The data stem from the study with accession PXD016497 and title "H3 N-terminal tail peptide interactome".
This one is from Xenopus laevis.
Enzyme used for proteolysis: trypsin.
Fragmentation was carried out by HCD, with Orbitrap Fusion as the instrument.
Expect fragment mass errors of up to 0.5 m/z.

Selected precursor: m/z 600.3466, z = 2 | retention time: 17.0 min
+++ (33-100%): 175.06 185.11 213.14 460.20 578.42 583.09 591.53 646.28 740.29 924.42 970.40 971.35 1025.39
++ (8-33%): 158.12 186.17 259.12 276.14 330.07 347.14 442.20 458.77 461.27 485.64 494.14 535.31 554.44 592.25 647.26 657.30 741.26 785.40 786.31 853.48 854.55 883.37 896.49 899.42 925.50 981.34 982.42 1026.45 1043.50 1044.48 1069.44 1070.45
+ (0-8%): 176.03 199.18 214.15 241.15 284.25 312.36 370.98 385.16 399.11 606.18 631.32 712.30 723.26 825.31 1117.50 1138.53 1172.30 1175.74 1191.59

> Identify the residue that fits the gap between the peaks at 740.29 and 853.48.
The peaks are 113.19 apart, matching leucine or isoleucine (L/I) with residue mass 113.08.

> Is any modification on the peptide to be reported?
No, none.

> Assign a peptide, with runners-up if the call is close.
  LVANRGEIATR | firm, 99%

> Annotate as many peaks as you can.
175.06 → y1
591.53 → precursor-H2O++
185.11 → a2
740.29 → b7
460.20 → y4
213.14 → b2
646.28 → y6
1025.39 → b10
924.42 → b9
592.25 → precursor-NH3++
259.12 → y2-NH3
554.44 → b5
741.26 → b7 M+1
899.42 → y8-NH3
158.12 → y1-NH3
853.48 → b8
925.50 → b9 M+1
1026.45 → b10 M+1
647.26 → y6 M+1
494.14 → y9++
442.20 → y4-H2O
854.55 → b8 M+1
896.49 → a9
461.27 → y4 M+1
458.77 → y8++
1069.44 → y10-NH3
330.07 → y3-NH3
785.40 → y7-NH3
276.14 → y2
347.14 → y3
712.30 → a7
284.25 → b3
723.26 → b7-NH3
825.31 → a8

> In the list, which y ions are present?
y1, y2, y3, y4, y6, y8 and y9.

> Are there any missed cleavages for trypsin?
The chain stayed uncut after R5, which makes 1.

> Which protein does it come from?
Pyruvate carboxylase (LOC108715122, A0A1L8GCZ4), residues 41 to 51 (other genes whose proteins hold it: 1).

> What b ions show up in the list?
b2, b3, b5, b7, b8, b9 and b10.